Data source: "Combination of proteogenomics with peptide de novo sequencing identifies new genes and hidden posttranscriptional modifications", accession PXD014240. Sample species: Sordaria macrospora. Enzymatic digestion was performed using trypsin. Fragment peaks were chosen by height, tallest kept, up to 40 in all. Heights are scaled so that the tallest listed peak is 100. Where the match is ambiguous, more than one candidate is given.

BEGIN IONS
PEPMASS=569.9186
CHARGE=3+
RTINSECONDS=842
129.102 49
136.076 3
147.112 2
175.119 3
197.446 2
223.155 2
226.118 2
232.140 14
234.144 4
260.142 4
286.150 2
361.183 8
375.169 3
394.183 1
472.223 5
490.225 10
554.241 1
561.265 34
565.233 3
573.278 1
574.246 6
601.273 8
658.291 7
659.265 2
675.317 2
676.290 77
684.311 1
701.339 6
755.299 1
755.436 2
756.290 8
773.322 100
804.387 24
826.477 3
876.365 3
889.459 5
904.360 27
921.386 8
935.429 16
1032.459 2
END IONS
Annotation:
175.119: y1 +R
232.140: y2 +G
361.183: y3 +E
490.225: y4 +E
561.265: y5 +A
676.290: y6 +D
804.387: y7 +K
935.429: y8 +M
554.241: y10++ +GD
286.150: b2 +RE
601.273: b4 +WE
658.291: b5 +G
773.322: b6 +D
904.360: b7 +M
1032.459: b8 +K
574.246: b9++ +D
659.265: y6-NH3
394.183: y7-NH3++
756.290: b6-NH3
573.278: a4
876.365: a7
260.142: internal MK
375.169: internal DMK
Sequence: REWEGDMKDAEEGR (99%)
Calculated monoisotopic mass: 1706.7318 Da
Precursor error: +1.2 ppm
Bonds covered: 11 of 13
Protein's organism: Sordaria macrospora
Measured neutral mass: 1706.734 Da
Residues whose order the peaks leave open: R1-E2, W3-E4